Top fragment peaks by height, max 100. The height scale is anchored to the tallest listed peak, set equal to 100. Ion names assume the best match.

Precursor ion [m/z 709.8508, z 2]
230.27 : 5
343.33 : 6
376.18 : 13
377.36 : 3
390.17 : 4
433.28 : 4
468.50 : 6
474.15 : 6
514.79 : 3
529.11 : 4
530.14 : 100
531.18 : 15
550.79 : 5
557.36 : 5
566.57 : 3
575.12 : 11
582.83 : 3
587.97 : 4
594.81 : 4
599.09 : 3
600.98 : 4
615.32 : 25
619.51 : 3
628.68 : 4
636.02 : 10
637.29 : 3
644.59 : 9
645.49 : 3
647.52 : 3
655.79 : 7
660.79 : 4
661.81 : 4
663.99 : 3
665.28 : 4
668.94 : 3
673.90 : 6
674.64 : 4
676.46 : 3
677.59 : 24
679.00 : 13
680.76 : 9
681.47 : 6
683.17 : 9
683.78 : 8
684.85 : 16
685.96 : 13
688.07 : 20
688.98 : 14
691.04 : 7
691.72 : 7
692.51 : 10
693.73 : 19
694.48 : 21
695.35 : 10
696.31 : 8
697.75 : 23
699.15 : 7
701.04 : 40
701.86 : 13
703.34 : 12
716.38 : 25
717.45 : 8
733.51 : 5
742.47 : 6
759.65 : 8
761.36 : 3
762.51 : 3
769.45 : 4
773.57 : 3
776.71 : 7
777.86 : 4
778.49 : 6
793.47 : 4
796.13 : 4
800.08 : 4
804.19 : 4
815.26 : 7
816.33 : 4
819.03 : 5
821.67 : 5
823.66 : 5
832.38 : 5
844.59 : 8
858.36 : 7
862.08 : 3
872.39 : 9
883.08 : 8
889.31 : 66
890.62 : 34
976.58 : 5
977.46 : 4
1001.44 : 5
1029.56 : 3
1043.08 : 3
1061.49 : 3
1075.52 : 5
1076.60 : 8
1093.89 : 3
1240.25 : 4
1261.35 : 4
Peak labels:
m/z 376.18: y1
m/z 433.28: y2
m/z 530.14: y3
m/z 716.38: y4
m/z 1029.56: y7
m/z 615.32: y9++
m/z 390.17: b3
m/z 575.12: b5
m/z 703.34: b6
m/z 889.31: b7
m/z 701.04: precursor-H2O++
m/z 377.36: y1 13C
m/z 531.18: y3 13C
m/z 717.45: y4 13C
Candidates, best first:
#1 (ac)-M(ox)EAGQQWPGK(tmt) | 99%
Modifications: acetylation on the N-terminus, oxidation on M1 and a TMT 6/10/11-plex tag on K10 | Elemental formula: C59[13C]4H96N15[15N]O19S | Monoisotopic mass: 1417.6863 Da | Explained intensity: 35% | Bonds covered: 7 of 9 | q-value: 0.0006 | Organism: Mus musculus | Measured neutral mass: 1417.687 Da

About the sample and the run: Species listed for the study: Homo sapiens and Mus musculus. Conditions of this sample: material: hippocampus; tmt channels: Ubqln2 knockout and wild type littermates mixed; method: TMT10-plex SPS-MS3, Orbitrap Fusion; fraction: 1. The peptides come from proteins digested with trypsin. Peptide fragmentation: CID. Fragment m/z values are accurate only to about 0.5.